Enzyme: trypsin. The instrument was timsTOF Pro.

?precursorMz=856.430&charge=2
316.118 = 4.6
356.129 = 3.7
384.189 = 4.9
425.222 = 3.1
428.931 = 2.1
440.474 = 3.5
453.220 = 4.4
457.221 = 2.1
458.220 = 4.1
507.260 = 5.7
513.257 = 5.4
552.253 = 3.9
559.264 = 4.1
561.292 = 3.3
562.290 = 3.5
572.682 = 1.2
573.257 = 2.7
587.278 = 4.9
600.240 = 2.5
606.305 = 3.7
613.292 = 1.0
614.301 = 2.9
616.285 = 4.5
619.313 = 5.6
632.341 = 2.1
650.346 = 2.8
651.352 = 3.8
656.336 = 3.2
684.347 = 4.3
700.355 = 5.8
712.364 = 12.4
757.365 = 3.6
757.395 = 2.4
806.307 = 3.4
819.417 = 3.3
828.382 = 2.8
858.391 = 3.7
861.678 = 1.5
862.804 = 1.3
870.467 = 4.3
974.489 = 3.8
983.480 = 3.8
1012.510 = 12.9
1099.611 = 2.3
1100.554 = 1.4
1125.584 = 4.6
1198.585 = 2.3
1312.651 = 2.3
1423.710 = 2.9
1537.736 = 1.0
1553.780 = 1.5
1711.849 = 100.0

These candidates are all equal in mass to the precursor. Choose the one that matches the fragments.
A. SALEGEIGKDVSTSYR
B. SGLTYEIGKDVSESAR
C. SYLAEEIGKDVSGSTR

It is A, SALEGEIGKDVSTSYR.

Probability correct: 99%
Interpreted peaks: {"425.222": "y3", "613.292": "y5", "712.364": "y6", "1012.510": "y9", "1125.584": "y10", "656.336": "y12^2", "1553.780": "y14", "458.220": "b5", "587.278": "b6", "700.355": "b7", "757.365": "b8", "1537.736": "b15", "619.313": "y11-NH3^2", "983.480": "b10-NH3", "1711.849": "parent"}